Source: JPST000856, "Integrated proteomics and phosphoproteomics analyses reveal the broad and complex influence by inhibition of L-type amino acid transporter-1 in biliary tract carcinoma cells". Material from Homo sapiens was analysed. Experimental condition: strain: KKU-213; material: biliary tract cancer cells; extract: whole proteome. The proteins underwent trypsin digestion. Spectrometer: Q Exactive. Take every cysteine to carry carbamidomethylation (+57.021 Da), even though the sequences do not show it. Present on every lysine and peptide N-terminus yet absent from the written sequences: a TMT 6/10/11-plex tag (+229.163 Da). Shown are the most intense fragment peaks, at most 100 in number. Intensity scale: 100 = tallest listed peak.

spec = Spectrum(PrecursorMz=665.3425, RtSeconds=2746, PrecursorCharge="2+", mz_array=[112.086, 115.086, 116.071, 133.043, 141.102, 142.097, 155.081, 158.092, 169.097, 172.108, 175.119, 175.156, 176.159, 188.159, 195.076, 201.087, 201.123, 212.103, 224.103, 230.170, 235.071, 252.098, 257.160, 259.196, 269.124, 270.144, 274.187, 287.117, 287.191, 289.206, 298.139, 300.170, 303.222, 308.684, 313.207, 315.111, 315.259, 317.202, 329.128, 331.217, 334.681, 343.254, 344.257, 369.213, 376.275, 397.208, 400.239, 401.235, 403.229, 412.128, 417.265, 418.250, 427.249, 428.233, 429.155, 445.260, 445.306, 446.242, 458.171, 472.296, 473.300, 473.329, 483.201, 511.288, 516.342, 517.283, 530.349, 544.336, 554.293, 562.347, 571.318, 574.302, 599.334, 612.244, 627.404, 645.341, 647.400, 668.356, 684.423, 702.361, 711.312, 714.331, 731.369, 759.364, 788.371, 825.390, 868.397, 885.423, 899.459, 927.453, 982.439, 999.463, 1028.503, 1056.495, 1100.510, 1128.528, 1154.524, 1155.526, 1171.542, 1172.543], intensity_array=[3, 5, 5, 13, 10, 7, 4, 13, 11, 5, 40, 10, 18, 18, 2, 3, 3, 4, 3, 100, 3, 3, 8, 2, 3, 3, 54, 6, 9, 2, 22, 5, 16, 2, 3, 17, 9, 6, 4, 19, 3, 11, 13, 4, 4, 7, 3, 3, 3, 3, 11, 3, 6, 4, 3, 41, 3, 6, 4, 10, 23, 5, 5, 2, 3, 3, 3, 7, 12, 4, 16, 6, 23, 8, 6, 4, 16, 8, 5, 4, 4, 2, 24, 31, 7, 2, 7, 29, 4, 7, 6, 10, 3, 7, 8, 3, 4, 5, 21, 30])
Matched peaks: 175.119 (y1), 274.187 (y2), 403.229 (y3), 571.318 (y5), 788.371 (y7), 885.423 (y8), 999.463 (y9), 331.217 (b1), 445.260 (b2), 599.334 (b4), 759.364 (b5), 927.453 (b7), 1056.495 (b8), 158.092 (y1-17), 257.160 (y2-17), 554.293 (y5-17), 868.397 (y8-17), 982.439 (y9-17), 427.249 (b2-18), 428.233 (b2-17), 303.222 (a1), 417.265 (a2), 731.369 (a5), 899.459 (a7), 1028.503 (a8), 269.124 (NPG internal), 298.139 (PAE internal), 315.111 (PGC internal), 329.128 (CPA internal), 397.208 (PAEV internal), 429.155 (NPGC internal), 458.171 (CPAE internal), 483.201 (PGCPA internal), 612.244 (PGCPAE internal), 112.086 (imm. R-17), 133.043 (imm. C(cam)), 230.170 (intact tag)
Possible peptides:
1) TNPGCPAEVR	0.99
Monoisotopic mass: 1328.6710 Da; Matched intensity: 59%; Backbone bonds with an ion: 8 of 9; Observed mass: 1328.670 Da; Stretches of unproven order: P6-A7
Apparently also in the isolation window: SEAGAGPGPK (2+), giving 376.275 (y1), 446.242 (b2), 473.329 (y2), 517.283 (b3), 530.349 (y3), 574.302 (b4), 627.404 (y4), 645.341 (b5), 684.423 (y5), 702.361 (b6)